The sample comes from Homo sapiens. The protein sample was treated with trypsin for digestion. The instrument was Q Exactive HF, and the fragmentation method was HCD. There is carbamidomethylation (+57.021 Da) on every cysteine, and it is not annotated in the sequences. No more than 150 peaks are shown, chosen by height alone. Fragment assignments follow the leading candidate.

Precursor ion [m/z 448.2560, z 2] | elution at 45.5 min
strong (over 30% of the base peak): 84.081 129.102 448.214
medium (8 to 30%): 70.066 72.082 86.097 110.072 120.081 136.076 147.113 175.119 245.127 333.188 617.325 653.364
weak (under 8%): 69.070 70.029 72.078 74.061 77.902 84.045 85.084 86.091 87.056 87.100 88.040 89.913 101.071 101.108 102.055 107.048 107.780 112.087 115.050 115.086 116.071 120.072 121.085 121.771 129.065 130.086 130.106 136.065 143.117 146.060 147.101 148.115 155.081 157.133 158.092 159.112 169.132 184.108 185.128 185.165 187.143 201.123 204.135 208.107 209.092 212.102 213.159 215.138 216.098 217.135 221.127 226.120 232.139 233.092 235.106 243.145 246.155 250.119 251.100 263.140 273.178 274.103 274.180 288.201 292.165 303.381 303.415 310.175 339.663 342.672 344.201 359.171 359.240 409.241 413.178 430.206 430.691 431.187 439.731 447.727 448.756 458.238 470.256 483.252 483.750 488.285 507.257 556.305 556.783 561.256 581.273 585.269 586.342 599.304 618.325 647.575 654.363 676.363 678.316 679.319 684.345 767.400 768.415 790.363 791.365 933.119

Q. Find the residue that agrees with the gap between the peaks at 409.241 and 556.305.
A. Difference 147.064, in line with phenylalanine (F) (residue mass 147.068).

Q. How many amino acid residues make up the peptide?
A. It has 7 residues.

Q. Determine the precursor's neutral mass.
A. 894.497 Da, where the mass equals 2 times (m/z − 1.00728).

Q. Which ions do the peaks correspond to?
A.
129.102: y1-H2O
84.081: imm(K-NH3)
136.076: imm(Y)
120.081: imm(F)
70.066: imm(P)
72.082: imm(V)
147.113: y1
653.364: y5
310.175: y2
130.086: y1-NH3
226.120: b2-NH3
87.056: imm(N)
409.241: y3
767.400: y6
359.171: internal-NPF
654.363: y5 13C
101.108: a1
85.084: imm(K-NH3) 13C
586.342: b5
458.238: internal-NPFV
556.305: y4
130.106: y1-H2O 13C
243.145: b2
507.257: internal-PFVY
148.115: y1 13C
292.165: y2-H2O
121.085: imm(F) 13C

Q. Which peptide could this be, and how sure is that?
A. KNPFVYK - firm

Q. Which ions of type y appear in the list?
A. y1, y2, y3, y4, y5 and y6.

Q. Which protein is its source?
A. Guanylate cyclase soluble subunit beta-1 (GUCY1B1, Q02153), residues 465 to 471.

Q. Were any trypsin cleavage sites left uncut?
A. missed=1; after K1.